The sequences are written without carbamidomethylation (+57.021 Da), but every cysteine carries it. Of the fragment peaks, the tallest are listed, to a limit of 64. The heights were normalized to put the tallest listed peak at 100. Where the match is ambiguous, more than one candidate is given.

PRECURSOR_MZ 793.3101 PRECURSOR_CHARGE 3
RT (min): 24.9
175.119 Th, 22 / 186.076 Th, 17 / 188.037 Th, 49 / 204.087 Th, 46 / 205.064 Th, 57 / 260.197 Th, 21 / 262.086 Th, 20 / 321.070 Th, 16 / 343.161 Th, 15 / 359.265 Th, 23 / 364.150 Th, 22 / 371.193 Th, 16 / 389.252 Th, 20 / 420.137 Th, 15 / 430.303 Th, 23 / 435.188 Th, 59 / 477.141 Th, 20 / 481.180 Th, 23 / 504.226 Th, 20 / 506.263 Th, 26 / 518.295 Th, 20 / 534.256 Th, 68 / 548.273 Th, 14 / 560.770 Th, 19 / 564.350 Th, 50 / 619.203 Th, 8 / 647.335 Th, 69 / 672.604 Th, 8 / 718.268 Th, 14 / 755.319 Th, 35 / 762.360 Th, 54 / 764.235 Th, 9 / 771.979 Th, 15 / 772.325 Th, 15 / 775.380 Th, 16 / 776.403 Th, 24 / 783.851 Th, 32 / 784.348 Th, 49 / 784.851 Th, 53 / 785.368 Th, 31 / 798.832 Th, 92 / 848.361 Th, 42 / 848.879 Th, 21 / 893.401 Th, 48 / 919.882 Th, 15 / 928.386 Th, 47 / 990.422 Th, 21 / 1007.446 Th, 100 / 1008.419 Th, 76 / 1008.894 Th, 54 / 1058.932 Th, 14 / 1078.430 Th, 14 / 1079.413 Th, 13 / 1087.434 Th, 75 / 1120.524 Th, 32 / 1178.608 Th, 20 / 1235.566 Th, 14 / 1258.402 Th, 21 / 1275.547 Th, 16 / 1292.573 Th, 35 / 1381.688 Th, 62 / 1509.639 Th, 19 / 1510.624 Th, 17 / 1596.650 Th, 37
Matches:
1. GM(+15.99)GTCCVSGCGDINMDEENKK | 99%
Modified residues: oxidation on M2
Chemical formula: C89H148N28O38S5
Monoisotopic mass: 2376.9113 Da
Explained intensity: 54%
Assigned peaks: 389.25 is y3, 518.30 is y4, 647.34 is y5, 762.36 is y6, 893.40 is y7, 1007.45 is y8, 504.23 is y8^2, 1120.52 is y9, 560.77 is y9^2, 1235.57 is y10, 1292.57 is y11, 1509.64 is y13, 755.32 is y13^2, 1596.65 is y14, 798.83 is y14^2, 848.36 is y15^2, 928.39 is y16^2, 1008.42 is y17^2, 1058.93 is y18^2, 1087.43 is y19^2, 205.06 is b2, 262.09 is b3, 1258.40 is b12, 990.42 is y8-NH3, 1275.55 is y11-NH3, 919.88 is y16-NH3^2, 1078.43 is y19-H2O^2, 718.27 is b7-CH4SO, 771.98 is precursor-CH4SO^3, 321.07 is internal-CC, 343.16 is internal-DIN, 420.14 is internal-CCV

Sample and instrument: Proteolysis was carried out with trypsin.